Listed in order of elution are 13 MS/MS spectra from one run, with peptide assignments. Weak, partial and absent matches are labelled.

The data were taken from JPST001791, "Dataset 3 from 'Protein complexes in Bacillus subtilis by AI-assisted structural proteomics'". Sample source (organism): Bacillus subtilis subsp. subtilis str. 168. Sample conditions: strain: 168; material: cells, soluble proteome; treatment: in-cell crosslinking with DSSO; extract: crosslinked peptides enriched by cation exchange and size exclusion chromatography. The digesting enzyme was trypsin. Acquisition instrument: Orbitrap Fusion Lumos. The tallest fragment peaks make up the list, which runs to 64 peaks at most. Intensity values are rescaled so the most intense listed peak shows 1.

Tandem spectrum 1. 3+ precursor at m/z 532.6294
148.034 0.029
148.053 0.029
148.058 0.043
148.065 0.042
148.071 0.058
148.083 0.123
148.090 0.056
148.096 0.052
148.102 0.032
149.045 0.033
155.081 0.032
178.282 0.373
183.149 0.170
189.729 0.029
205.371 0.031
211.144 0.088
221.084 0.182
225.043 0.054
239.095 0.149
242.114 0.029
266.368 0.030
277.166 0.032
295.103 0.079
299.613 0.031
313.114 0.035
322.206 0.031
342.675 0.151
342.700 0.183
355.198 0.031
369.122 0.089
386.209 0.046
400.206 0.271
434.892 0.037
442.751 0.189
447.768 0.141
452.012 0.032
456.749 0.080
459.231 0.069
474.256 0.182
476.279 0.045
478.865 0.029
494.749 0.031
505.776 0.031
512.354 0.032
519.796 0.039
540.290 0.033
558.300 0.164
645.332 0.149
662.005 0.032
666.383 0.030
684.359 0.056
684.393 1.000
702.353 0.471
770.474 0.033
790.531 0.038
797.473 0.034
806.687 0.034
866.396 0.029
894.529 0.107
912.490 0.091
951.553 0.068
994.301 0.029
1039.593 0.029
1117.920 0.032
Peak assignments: y4 474.256, y6 684.393, y6 2+ 342.700, y7 797.473, y8 894.529, y8 2+ 447.768, y9 951.553, y9 2+ 476.279, y10 2+ 519.796, b5 459.231, b6 558.300, b7 645.332, b8 702.353, b9 2+ 400.206, b10 912.490, b10 2+ 456.749, y6-H2O 666.383, b6-H2O 540.290, b8-H2O 2+ 342.675, GP internal 155.081, PI-CO internal 183.149, PI internal 211.144, SGP internal 242.114, SGPI internal 355.198
Ranked matches: {"RSGASVSGPIPLPTEK": "90%"}

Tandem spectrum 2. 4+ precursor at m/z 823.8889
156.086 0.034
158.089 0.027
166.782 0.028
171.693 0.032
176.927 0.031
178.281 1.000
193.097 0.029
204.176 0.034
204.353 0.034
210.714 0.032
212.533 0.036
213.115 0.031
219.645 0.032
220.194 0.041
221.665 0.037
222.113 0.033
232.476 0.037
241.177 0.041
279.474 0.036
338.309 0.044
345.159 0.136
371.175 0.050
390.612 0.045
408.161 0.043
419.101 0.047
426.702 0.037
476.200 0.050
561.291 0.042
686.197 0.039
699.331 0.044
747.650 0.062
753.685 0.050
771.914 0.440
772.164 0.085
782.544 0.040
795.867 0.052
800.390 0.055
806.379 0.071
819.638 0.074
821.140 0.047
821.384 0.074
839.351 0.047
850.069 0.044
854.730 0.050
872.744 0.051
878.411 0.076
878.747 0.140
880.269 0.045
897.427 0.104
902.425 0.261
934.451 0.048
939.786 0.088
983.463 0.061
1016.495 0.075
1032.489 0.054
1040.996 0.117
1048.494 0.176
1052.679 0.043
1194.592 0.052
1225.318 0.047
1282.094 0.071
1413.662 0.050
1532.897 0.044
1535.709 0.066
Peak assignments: y6 806.379, y10 1194.592, y13 1535.709, y18 2+ 1048.494, y18 3+ 699.331, y19 3+ 753.685, y22 3+ 854.730, y23 3+ 878.411, y25 3+ 939.786, y26 3+ 983.463, b3 345.159, b4 476.200, b10-H2O 1016.495, prec-NH3 4+ 819.638, YPM[+15.9949] internal 408.161, y23 3+ isotope 878.747
Ranked matches: {"IGC[+71.0371]MIAATTTYPM[+15.9949]TSKPEDVFAAMENERK": "90%"}

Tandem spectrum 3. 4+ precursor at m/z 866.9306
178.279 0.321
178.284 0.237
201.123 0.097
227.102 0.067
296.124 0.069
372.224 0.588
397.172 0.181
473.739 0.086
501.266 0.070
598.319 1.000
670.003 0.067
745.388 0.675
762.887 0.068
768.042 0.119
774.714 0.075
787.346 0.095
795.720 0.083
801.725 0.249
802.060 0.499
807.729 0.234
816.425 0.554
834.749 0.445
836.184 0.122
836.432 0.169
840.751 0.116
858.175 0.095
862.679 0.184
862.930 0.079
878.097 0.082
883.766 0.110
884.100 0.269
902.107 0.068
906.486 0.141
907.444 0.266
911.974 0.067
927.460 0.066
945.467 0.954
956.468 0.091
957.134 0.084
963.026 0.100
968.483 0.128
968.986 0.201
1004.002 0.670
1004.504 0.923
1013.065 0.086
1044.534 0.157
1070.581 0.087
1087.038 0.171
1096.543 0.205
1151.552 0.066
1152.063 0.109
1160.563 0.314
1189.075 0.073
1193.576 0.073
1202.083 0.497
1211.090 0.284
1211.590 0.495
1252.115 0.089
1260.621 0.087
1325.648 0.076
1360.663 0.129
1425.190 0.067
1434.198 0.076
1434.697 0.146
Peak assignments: y3 372.224, y4 501.266, y5 598.319, y6 745.388, y7 816.425, y8 945.467, y9 1044.534, b17 2+ 968.483, b18 2+ 1004.002, b21 2+ 1160.563, b22 2+ 1211.090, b22 3+ 807.729, b23 2+ 1260.621, b23 3+ 840.751, b24 3+ 883.766, b25 2+ 1360.663, b25 3+ 907.444, b26 2+ 1434.198, b26 3+ 956.468, y8-H2O 927.460, b20-H2O 2+ 1087.038, b21-H2O 2+ 1151.552, b21-NH3 2+ 1152.063, b22-H2O 2+ 1202.083, b23-NH3 2+ 1252.115, b26-H2O 2+ 1425.190, prec-NH3 4+ 862.679, SL internal 201.123, PE internal 227.102, prec-NH3 4+ isotope 862.930, b24 3+ isotope 884.100, b17 2+ isotope 968.986, b18 2+ isotope 1004.504, b22 2+ isotope 1211.590, b26 2+ isotope 1434.697
Ranked matches: {"IFAELLHEGTQFHPSLDAPSETVEAFPEPQK": "90%"}

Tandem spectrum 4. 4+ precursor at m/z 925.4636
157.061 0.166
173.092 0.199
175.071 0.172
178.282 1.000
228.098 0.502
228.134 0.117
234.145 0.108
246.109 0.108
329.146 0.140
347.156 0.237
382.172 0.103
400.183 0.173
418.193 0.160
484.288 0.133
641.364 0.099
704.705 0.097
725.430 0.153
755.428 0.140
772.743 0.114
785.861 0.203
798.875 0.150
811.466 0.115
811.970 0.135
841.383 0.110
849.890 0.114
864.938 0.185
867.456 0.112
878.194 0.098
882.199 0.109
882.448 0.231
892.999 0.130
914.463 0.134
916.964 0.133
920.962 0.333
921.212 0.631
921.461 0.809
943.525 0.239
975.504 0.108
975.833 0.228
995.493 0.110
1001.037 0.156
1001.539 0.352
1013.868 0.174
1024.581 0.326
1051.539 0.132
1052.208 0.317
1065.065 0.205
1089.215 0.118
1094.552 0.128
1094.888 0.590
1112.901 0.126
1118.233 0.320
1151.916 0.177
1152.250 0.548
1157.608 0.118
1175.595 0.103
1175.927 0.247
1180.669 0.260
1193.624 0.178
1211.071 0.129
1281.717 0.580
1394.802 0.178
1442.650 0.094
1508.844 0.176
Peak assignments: y2 234.145, y4 484.288, y6 725.430, y9 1024.581, y11 1180.669, y12 1281.717, y12 2+ 641.364, y13 1394.802, y14 1508.844, y15 2+ 811.466, y16 2+ 892.999, y17 2+ 943.525, y18 2+ 1001.037, y19 2+ 1065.065, y21 2+ 1157.608, y27 3+ 975.504, y29 3+ 1051.539, y30 3+ 1094.552, y31 3+ 1118.233, y32 3+ 1151.916, y33 3+ 1175.595, b2 175.071, b3 246.109, b4 347.156, b5 418.193, b15 1442.650, b16 2+ 785.861, b17 2+ 849.890, b2-H2O 157.061, b3-H2O 228.098, b4-H2O 329.146, b5-H2O 400.183, b17-NH3 2+ 841.383, prec-H2O 4+ 920.962, prec-NH3 4+ 921.212, AT internal 173.092, LN internal 228.134, y15 2+ isotope 811.970, prec-NH3 4+ isotope 921.461, y27 3+ isotope 975.833, y18 2+ isotope 1001.539, y32 3+ isotope 1152.250, y33 3+ isotope 1175.927
Ranked matches: {"SSATAEDLPHASFAGQQDTYLNITGVDAILQHISK": "99%"}

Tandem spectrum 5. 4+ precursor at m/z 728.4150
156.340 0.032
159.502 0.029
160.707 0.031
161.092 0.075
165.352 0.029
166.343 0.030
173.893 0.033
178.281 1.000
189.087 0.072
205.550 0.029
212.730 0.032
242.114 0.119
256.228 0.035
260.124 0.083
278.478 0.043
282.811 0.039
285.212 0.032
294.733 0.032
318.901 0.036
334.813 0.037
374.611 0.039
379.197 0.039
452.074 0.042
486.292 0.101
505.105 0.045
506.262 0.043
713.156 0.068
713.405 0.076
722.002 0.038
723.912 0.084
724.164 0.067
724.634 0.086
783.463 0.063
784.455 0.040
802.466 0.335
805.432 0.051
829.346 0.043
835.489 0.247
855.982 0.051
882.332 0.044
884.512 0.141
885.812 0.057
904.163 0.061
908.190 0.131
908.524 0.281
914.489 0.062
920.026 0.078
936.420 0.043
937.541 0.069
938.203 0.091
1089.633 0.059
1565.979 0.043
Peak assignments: y4 486.292, y19 2+ 1089.633, y21 3+ 783.463, y22 3+ 802.466, y23 3+ 835.489, y24 3+ 884.512, y25 3+ 908.190, b2 189.087, b3 260.124, b5 506.262, b3-H2O 242.114, a2 161.092, prec-H2O 4+ 723.912, prec-NH3 4+ 724.164, y25 3+ isotope 908.524
Ranked matches: {"TSAFVGGLLNIKPLLQMEDGKLVPLEK": "90%"}

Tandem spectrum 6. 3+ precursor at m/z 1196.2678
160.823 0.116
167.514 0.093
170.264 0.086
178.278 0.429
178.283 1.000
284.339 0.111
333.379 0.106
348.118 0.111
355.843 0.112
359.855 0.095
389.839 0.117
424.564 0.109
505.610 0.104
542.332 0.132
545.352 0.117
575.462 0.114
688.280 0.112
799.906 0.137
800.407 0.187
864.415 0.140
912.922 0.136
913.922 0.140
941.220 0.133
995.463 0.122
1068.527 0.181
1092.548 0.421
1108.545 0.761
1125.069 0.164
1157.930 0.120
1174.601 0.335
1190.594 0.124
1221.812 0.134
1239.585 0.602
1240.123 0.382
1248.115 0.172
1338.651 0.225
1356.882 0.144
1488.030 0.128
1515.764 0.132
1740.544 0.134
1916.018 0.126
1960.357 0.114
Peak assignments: y10 1108.545, y11 1239.585, y12 1338.651, b15 1515.764, b21 2+ 1068.527, b22 2+ 1125.069, b23 2+ 1174.601, b24 2+ 1240.123, b16-H2O 2+ 799.906, prec-NH3 3+ 1190.594, b16-H2O 2+ isotope 800.407
Ranked matches: {"AARPMMTEGGSIVTLTYLGGELVMPNYNVM(+15.99)GVAK": "50%", "AARPMMTEGGSIVTLTYLGGELVM(+15.99)PNYNVMGVAK": "10%"}

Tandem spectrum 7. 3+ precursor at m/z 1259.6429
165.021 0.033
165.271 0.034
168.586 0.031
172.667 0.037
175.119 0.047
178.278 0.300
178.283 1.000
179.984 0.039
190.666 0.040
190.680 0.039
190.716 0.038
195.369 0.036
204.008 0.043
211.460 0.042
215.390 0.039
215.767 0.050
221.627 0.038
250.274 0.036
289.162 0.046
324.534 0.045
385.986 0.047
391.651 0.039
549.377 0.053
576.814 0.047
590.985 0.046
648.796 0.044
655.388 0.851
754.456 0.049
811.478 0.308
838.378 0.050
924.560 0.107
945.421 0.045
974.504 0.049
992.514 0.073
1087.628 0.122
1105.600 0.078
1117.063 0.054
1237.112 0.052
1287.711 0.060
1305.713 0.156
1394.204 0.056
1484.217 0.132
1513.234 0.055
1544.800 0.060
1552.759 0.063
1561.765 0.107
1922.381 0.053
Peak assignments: y1 175.119, y2 289.162, y6 655.388, y7 754.456, y8 811.478, y9 924.560, y10 1087.628, y15 1544.800, b9 992.514, b10 1105.600, b12 1305.713, b20 2+ 1117.063, b29 2+ 1561.765, b9-H2O 974.504, b12-H2O 1287.711, b29-H2O 2+ 1552.759
Ranked matches: {"AILHNENSILTVSTYLDGQYGADDVYIGVPAVVNR": "90%"}

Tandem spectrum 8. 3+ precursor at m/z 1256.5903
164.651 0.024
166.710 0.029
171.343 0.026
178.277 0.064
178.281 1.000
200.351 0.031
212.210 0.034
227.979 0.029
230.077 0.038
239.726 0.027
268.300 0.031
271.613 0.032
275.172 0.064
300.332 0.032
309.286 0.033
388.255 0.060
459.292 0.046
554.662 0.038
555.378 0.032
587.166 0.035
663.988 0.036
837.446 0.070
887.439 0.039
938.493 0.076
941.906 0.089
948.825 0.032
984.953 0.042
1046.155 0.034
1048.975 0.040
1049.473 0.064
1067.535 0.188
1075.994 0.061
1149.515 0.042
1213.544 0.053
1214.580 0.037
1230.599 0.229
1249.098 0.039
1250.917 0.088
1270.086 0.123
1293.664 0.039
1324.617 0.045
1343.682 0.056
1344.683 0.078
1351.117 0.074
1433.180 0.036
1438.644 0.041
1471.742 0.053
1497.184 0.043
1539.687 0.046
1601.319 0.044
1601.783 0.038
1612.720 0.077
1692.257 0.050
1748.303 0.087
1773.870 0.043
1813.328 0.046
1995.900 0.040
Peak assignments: y2 275.172, y3 388.255, y4 459.292, y7 837.446, y8 938.493, y9 1067.535, y10 1230.599, y11 1343.682, y12 1471.742, b2 230.077, b17 2+ 941.906, b18 1995.900, b19 2+ 1048.975, b24 2+ 1351.117, prec-NH3 3+ 1250.917, b19 2+ isotope 1049.473, y11 isotope 1344.683
Ranked matches: {"NDPYALHVNGEIDDVDDITAEQLYETYQSAIQK": "90%"}

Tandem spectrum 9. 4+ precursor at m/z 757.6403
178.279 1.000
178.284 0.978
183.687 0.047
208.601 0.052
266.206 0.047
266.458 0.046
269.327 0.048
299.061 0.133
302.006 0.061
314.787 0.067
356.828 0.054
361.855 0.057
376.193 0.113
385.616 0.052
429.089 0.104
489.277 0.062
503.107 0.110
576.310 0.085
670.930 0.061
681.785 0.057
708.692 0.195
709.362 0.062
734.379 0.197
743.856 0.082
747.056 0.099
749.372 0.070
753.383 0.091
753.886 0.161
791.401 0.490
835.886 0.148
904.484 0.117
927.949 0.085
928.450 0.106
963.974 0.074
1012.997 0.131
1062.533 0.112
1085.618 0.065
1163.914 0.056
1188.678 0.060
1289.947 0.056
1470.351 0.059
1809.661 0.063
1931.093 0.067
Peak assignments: y4 376.193, y5 489.277, y6 576.310, y8 734.379, y9 791.401, y10 904.484, b16 2+ 835.886, b18 2+ 927.949, b20 2+ 1012.997, b21 2+ 1062.533, prec-NH3 4+ 753.383, b18 2+ isotope 928.450
Ranked matches: {"LHSAQPTAGESYELDAIAAVVLGGTSLSGGR": "90%"}

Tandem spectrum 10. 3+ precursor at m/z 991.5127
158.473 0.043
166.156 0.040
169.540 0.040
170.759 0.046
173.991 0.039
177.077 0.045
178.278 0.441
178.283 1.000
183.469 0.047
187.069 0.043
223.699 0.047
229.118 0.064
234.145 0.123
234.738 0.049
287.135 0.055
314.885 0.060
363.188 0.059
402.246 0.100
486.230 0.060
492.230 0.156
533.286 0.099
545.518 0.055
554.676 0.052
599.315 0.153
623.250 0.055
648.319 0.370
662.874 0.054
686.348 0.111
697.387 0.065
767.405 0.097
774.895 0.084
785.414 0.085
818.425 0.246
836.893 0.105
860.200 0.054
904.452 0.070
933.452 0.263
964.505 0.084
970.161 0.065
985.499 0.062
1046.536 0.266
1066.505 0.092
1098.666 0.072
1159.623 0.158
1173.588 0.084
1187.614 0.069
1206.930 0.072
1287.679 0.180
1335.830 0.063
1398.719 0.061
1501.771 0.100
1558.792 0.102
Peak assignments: y2 234.145, y3 363.188, y4 492.230, y6 648.319, y8 818.425, y9 933.452, y10 1046.536, y11 1159.623, y12 1287.679, y14 1501.771, y15 1558.792, y23 2+ 1187.614, b3 287.135, b5 486.230, b6 599.315, b7 686.348, b8 785.414, b11 1173.588, b8-H2O 767.405, LD internal 229.118
Ranked matches: {"GQTQALSVC[+71.0371]TLGALGDVQILDGLGVEESK": "90%"}

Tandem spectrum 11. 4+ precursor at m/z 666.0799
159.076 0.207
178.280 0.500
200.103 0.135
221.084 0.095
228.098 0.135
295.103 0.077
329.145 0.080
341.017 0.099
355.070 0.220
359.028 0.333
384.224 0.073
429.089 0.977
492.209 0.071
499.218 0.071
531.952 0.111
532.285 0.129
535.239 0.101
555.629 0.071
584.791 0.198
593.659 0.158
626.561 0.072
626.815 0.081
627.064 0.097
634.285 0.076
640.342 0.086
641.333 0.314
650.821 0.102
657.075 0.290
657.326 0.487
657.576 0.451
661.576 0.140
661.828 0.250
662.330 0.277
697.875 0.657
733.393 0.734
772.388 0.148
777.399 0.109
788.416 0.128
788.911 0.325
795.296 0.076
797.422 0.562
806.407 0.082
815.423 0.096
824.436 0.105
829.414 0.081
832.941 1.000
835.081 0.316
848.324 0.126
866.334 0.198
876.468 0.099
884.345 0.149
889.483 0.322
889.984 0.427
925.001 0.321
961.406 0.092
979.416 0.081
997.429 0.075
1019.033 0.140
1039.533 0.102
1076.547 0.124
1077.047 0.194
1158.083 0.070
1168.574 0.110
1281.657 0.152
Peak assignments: y6 640.342, y7 777.399, y8 876.468, y9 1039.533, y10 1168.574, y10 2+ 584.791, y11 1281.657, y11 2+ 641.333, y12 2+ 697.875, y13 2+ 733.393, y14 2+ 797.422, y14 3+ 531.952, y15 2+ 832.941, y15 3+ 555.629, y16 2+ 889.483, y17 2+ 925.001, y19 2+ 1019.033, y20 2+ 1076.547, y21 2+ 1158.083, y21 3+ 772.388, y23 3+ 835.081, y23 4+ 626.561, b2 159.076, b9 884.345, b10 997.429, y14-H2O 2+ 788.416, y14-NH3 2+ 788.911, b3-H2O 228.098, b4-H2O 329.145, b5-H2O 492.209, b8-H2O 795.296, b9-H2O 866.334, b10-H2O 979.416, prec-H2O 4+ 661.576, prec-NH3 4+ 661.828, AQ internal 200.103, ALAQ internal 384.224, y14 3+ isotope 532.285, y23 4+ isotope 626.815, y23 4+ 2nd isotope 627.064, y16 2+ isotope 889.984, y20 2+ isotope 1077.047
Ranked matches: {"GTSTYDGMALAQAIIEYVHDHIGAK": "99%"}

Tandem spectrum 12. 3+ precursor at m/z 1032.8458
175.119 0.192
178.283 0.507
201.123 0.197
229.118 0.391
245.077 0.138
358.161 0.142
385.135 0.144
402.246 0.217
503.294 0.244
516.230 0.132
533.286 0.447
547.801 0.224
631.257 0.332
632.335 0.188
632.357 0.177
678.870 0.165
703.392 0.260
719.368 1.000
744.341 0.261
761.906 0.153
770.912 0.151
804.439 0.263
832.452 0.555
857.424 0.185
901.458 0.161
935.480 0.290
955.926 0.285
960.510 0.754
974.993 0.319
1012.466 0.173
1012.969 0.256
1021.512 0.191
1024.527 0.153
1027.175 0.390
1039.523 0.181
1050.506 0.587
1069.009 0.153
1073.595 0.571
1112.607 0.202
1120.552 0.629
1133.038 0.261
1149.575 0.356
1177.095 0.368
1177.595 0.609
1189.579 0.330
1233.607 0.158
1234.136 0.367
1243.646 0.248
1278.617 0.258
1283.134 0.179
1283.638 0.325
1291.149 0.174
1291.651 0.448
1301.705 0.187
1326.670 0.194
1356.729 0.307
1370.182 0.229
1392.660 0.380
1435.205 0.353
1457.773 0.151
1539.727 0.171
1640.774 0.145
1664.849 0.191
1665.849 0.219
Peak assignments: y1 175.119, y4 503.294, y5 632.335, y6 719.368, y7 832.452, y8 960.510, y9 1073.595, y11 1301.705, y14 1664.849, y15 2+ 901.458, y16 2+ 974.993, y18 2+ 1120.552, y19 2+ 1177.095, y21 2+ 1291.149, y22 2+ 1326.670, y23 2+ 1370.182, b2 229.118, b3 358.161, b5 516.230, b6 631.257, b7 744.341, b8 857.424, b16 2+ 955.926, b17 2+ 1012.466, b18 2+ 1069.009, b19 2+ 1133.038, b20 2+ 1189.579, a2 201.123, prec-NH3 3+ 1027.175, DE internal 245.077, b17 2+ isotope 1012.969, y19 2+ isotope 1177.595, y21 2+ isotope 1291.651, y14 isotope 1665.849
Ranked matches: {"LDESADIIYQFHSFEDIIQLSESLQR": "99%"}

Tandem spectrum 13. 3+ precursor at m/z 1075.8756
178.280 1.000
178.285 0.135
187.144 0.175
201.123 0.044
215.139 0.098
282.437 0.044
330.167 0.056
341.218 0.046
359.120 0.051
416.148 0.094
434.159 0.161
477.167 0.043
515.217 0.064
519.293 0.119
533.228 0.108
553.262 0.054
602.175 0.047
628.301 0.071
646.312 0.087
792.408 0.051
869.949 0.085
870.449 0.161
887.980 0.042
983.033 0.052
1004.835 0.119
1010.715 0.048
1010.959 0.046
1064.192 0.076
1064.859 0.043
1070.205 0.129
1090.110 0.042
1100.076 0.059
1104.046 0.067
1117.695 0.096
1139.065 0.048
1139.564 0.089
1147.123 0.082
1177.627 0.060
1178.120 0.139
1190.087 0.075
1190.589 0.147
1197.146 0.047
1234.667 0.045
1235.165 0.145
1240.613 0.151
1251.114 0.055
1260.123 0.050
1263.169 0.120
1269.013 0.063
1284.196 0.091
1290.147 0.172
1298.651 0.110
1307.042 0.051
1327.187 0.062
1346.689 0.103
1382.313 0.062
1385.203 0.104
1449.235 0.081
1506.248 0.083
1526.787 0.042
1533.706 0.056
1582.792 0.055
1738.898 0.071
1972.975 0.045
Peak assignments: y11 1298.651, y14 1582.792, y16 1738.898, y16 2+ 869.949, y18 2+ 983.033, y22 2+ 1197.146, y24 2+ 1327.187, y27 2+ 1506.248, b2 215.139, b3 330.167, a2 187.144, prec-NH3 3+ 1070.205, y16 2+ isotope 870.449
Ranked matches: {"TLDQDEMTDVILIGVGNLGTAFLHYNFTK": "90%"}